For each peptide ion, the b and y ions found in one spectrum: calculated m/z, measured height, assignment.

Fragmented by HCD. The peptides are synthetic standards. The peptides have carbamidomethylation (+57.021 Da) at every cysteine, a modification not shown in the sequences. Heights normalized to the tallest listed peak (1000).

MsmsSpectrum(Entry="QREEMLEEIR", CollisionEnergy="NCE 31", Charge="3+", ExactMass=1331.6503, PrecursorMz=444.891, ms2=[(175.119, 360, "y1"), (272.130, 40, "b4++"), (285.167, 30, "b2"), (288.203, 470, "y2"), (414.210, 40, "b3"), (417.246, 380, "y3"), (543.252, 810, "b4"), (546.288, 1000, "y4"), (602.803, 10, "y9++"), (659.372, 430, "y5"), (674.293, 600, "b5"), (787.377, 80, "b6"), (790.413, 50, "y6")])

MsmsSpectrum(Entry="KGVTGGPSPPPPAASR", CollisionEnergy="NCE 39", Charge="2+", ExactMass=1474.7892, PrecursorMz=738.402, ms2=[(175.119, 210, "y1"), (186.124, 100, "b2"), (262.151, 50, "y2"), (285.192, 230, "b3"), (386.240, 80, "b4"), (396.722, 210, "y8++"), (443.261, 80, "b5"), (500.283, 110, "b6"), (501.278, 170, "y5"), (598.331, 400, "y6"), (684.367, 100, "b8"), (695.383, 570, "y7"), (792.436, 1000, "y8"), (879.468, 160, "y9"), (976.521, 670, "y10"), (1033.542, 350, "y11"), (1090.564, 550, "y12"), (1191.612, 570, "y13"), (1290.680, 50, "y14"), (1347.702, 210, "y15")])

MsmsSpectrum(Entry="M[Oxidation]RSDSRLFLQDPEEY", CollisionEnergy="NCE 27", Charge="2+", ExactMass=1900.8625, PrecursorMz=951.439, ms2=[(506.203, 95, "b4"), (537.219, 95, "y4"), (683.333, 1000, "b11++"), (796.380, 24, "b13++"), (860.902, 24, "b14++"), (1396.674, 48, "y11")])

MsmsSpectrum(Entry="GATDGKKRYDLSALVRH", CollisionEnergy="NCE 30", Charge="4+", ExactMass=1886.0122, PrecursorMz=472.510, ms2=[(129.066, 170, "b2"), (230.114, 80, "b3"), (298.187, 30, "y5++"), (341.703, 40, "y6++"), (398.245, 40, "y7++"), (453.261, 10, "y11+++"), (489.262, 10, "b9++"), (495.960, 20, "y12+++"), (514.967, 340, "y13+++"), (537.291, 20, "y9++"), (546.775, 20, "b10++"), (553.309, 810, "y14+++"), (586.992, 1000, "y15+++"), (595.367, 100, "y5"), (603.317, 20, "b11++"), (610.671, 20, "y16+++"), (615.341, 20, "y10++"), (646.833, 60, "b12++"), (679.389, 60, "y11++"), (682.399, 80, "y6"), (743.436, 10, "y12++"), (771.947, 70, "y13++"), (795.484, 60, "y7"), (829.460, 30, "y14++")])

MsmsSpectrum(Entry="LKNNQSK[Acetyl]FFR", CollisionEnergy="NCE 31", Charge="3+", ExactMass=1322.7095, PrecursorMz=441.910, ms2=[(175.119, 240, "y1"), (235.132, 30, "y3++"), (235.640, 40, "b4++"), (242.186, 70, "b2"), (320.184, 50, "y4++"), (322.187, 370, "y2"), (356.229, 50, "b3"), (363.700, 20, "y5++"), (469.256, 1000, "y3"), (598.331, 30, "b5"), (605.820, 220, "y9++"), (639.361, 430, "y4"), (685.363, 90, "b6"), (726.393, 440, "y5"), (854.452, 60, "y6"), (855.468, 20, "b7"), (968.495, 80, "y7"), (1082.538, 90, "y8")])

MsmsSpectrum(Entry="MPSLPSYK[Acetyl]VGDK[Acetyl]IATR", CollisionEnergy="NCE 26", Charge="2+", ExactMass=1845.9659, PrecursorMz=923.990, ms2=[(175.119, 30, "y1"), (229.101, 130, "b2"), (276.167, 30, "y2"), (316.133, 210, "b3"), (347.204, 100, "y3"), (429.217, 260, "b4"), (460.288, 30, "y4"), (526.269, 20, "b5"), (617.843, 20, "y10++"), (630.393, 150, "y5"), (709.886, 580, "y12++"), (745.420, 30, "y6"), (766.428, 110, "y13++"), (776.365, 30, "b7"), (802.442, 290, "y7"), (809.944, 10, "y14++"), (858.470, 170, "y15++"), (901.510, 210, "y8"), (946.470, 40, "b8"), (1045.539, 30, "b9"), (1071.616, 150, "y9"), (1217.587, 20, "b11"), (1234.679, 70, "y10"), (1321.711, 100, "y11"), (1387.693, 10, "b12"), (1418.764, 1000, "y12"), (1531.848, 30, "y13"), (1618.880, 50, "y14")])